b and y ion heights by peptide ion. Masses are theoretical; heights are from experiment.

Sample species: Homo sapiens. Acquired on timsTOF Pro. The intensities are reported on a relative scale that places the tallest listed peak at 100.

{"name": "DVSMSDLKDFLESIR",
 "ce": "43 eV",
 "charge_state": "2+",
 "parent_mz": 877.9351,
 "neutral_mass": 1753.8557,
 "peak_mz": [375.235, 504.278, 635.234, 748.318, 764.430, 879.457, 1007.552, 1120.636],
 "abundance": [9, 24, 26, 8, 16, 100, 32, 25],
 "ion": ["y3", "y4", "b6", "b7", "y6", "y7", "y8", "y9"]}

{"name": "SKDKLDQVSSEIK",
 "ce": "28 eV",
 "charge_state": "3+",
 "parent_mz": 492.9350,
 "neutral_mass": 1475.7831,
 "peak_mz": [216.134, 260.197, 286.674, 331.161, 344.187, 389.239, 395.719, 408.217, 457.751, 459.256, 476.271, 501.267, 563.304, 572.340, 573.822, 609.304, 631.335, 662.372, 687.367, 695.383, 790.430, 815.426, 905.457, 1018.542, 1088.558, 1217.601],
 "abundance": [53, 56, 42, 39, 83, 41, 7, 32, 35, 49, 32, 29, 100, 48, 35, 37, 47, 72, 24, 69, 34, 43, 26, 16, 36, 15],
 "ion": ["b2", "y2", "b5²⁺", "b3", "b6²⁺", "y3", "y7²⁺", "b7²⁺", "b8²⁺", "b4", "y4", "b9²⁺", "y5", "b5", "y10²⁺", "b11²⁺", "y11²⁺", "y6", "b6", "y12²⁺", "y7", "b7", "y8", "y9", "b10", "b11"]}

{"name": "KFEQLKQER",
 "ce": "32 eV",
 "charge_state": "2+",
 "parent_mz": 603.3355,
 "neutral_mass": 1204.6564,
 "peak_mz": [276.171, 304.162, 405.213, 432.220, 533.272, 560.315, 646.356, 673.399, 801.458, 930.500, 1077.569],
 "abundance": [10, 95, 77, 51, 23, 57, 27, 46, 38, 100, 42],
 "ion": ["b2", "y2", "b3", "y3", "b4", "y4", "b5", "y5", "y6", "y7", "y8"]}